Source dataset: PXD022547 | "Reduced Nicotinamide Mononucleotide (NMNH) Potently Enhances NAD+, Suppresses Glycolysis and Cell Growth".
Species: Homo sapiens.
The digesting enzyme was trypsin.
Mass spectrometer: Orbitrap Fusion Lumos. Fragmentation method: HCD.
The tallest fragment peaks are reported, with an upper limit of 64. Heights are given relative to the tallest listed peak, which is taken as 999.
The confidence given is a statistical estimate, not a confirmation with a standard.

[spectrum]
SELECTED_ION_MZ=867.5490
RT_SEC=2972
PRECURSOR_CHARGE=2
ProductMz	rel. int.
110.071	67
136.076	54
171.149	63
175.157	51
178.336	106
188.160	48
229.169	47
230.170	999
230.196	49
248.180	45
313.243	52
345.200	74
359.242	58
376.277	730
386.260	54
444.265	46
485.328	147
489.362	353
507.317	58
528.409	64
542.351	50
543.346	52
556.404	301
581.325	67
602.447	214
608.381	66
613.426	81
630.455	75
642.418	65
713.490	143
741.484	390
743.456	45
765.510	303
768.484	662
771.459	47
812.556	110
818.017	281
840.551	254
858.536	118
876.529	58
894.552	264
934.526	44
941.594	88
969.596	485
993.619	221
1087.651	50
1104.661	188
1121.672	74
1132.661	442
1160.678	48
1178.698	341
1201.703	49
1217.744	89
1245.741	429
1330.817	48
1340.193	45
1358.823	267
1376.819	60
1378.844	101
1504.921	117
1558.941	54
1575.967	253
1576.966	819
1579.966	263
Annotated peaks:
y1+ +K[+229.1629] 376.277
y2+ +L 489.362
y3+ +L 602.447
y4+ +Y 765.510
y5+ +E 894.552
y6+ +V 993.619
y7+ +Q 1121.672
y8+ +G 1178.698
y9++ +K[+229.1629] 768.484
y10++ +V 818.017
b3+ +VVK[+229.1629] 556.404
b4+ +G 613.426
b5+ +Q 741.484
b6+ +V 840.551
b7+ +E 969.596
b8+ +Y 1132.661
b9+ +L 1245.741
b10+ +L 1358.823
y7-NH3+ 1104.661
a2+ 171.149
a3+ 528.409
a5+ 713.490
a6+ 812.556
a7+ 941.594
a9+ 1217.744
int(K[+229.1629]GQ) 543.346
int(VK[+229.1629]GQ) 642.418
imm(Y) 136.076
intact tag 230.170
Proposed peptide: VVK[+229.1629]GQVEYLLK[+229.1629]
Reliability: 99%
Close rivals: none
PTMs: a TMT 6/10/11-plex tag on K3 and a TMT 6/10/11-plex tag on K11; Elemental formula: C76[13C]8H142N16[15N]2O20; Explained intensity: 70%; Bonds covered: 10 of 10; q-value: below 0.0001; Protein: Chromobox protein homolog 5 (CBX5, P45973); Measured neutral mass: 1733.083 Da; Residues whose order the peaks leave open: none